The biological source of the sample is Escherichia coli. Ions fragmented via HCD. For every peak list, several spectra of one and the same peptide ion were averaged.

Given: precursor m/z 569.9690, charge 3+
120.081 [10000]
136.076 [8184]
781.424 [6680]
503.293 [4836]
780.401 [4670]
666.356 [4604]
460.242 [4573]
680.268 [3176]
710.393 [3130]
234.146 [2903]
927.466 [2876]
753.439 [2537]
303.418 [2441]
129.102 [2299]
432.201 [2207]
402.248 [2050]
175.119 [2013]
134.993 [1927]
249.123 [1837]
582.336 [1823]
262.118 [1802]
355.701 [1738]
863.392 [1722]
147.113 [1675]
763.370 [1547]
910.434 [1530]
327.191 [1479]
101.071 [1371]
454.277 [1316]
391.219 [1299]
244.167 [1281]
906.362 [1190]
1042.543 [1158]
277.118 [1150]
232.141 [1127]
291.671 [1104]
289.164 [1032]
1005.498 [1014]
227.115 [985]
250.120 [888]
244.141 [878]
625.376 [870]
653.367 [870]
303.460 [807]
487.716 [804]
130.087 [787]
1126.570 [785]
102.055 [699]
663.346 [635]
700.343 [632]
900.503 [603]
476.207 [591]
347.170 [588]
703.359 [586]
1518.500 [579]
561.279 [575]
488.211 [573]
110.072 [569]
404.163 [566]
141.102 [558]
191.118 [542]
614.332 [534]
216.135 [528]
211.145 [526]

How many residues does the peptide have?
15 amino acid residues.

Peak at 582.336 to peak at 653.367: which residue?
Here the gap is 71.031, a match for alanine (A) with its residue mass of 71.037.

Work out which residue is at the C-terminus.
R, that is, arginine.

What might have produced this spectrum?
SRPLQAGAFNYTLNR (99%)

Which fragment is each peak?
Imm-Q 101.071, Imm-F 120.081, Imm-Y 136.076, y1 175.119, int PL 211.145, b2-17 227.115, b2 244.141, int FN 262.118, y2 289.164, b5(2+) 291.671, b6(2+) 327.191, int AGAF 347.170, b7(2+) 355.701, b8(2+) 391.219, y3 402.248, b4 454.277, y4 503.293, b5 582.336, a6 625.376, b6 653.367, y5 666.356, b7 710.393, a8 753.439, y6-17 763.370, y6 780.401, b8 781.424, y7-17 910.434, y7 927.466, b10 1042.543, y10 1126.570